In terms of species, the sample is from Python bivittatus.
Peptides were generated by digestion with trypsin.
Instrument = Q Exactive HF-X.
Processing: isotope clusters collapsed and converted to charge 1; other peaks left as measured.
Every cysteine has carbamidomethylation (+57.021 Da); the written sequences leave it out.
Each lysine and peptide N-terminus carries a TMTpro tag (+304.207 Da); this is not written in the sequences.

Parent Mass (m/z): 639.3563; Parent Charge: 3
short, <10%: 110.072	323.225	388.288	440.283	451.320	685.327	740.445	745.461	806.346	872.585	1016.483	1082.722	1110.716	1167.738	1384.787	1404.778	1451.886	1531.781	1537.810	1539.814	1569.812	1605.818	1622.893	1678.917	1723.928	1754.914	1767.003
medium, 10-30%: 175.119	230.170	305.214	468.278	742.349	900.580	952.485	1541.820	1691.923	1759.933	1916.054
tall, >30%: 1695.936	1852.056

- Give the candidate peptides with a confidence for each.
  YKPIGPSQM[Oxidation]DR (confidence 0.95)

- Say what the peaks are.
  175.119	y1
305.214	whole tag
440.283	a1
468.278	b1
685.327	y6-CH4SO
740.445	b8++
742.349	y7-CH4SO
806.346	y7
872.585	a2
900.580	b2
952.485	y9-CH4SO
1016.483	y9
1082.722	a4
1110.716	b4
1167.738	b5
1384.787	y10-CH4SO
1723.928	b10-H2O
1916.054	p